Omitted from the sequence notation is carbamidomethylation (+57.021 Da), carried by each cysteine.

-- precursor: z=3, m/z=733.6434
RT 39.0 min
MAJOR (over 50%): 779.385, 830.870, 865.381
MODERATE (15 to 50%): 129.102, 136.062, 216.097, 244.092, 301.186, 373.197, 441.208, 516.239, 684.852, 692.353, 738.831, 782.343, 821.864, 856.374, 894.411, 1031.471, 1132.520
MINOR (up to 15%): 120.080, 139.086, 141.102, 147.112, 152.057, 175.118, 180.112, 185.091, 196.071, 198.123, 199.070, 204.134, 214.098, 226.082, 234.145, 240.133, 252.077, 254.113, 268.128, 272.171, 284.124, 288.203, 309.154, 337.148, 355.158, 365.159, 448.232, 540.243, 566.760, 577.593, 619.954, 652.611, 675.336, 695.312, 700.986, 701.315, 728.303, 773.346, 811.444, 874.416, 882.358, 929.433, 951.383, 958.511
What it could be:
* NEKS[Phospho]PSSQETHDSPFCLR (confident, 98%)
Modifications: phosphorylation on S4; Chemical formula: C87H136N27O36PS; Mass error: -0.7 ppm; Matched intensity: 64%; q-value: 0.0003; Protein match: DEP domain-containing mTOR-interacting protein (DEPTOR, Q8TB45); Residues: 232-249; Organism: Homo sapiens; Termini: one end was not made by the enzyme; Stretches of unproven order: N1-E2, K3-S4, Q8-E9, P14-F15
Peak assignments:
- imm(F), 120.080
- y1, 175.118
- internal PS, 185.091
- a2, 216.097
- b2-H2O, 226.082
- b2, 244.092
- y2, 288.203
- b3-NH3, 355.158
- b4-H3PO4, 441.208
- y3, 448.232
- y8++, 516.239
- y9++, 566.760
- y16+++, 652.611
- y5, 692.353
- y11++, 695.312
- parent-H3PO4+++, 700.986
- parent-H3PO4+++ 13C, 701.315
- y12++, 738.831
- y13-H2O++, 773.346
- y6, 779.385
- y13++, 782.343
- y14-H2O++, 821.864
- y14++, 830.870
- y15-H3PO4++, 865.381
- y7, 894.411
- y16-H3PO4++, 929.433
- y8, 1031.471
- y9, 1132.520

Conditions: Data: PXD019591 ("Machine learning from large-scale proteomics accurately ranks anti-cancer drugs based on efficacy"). This sample is of Homo sapiens origin. Sample conditions: material: cancer cell line. Cleavage enzyme: trypsin. For these measurements the instrument was Q Exactive Plus.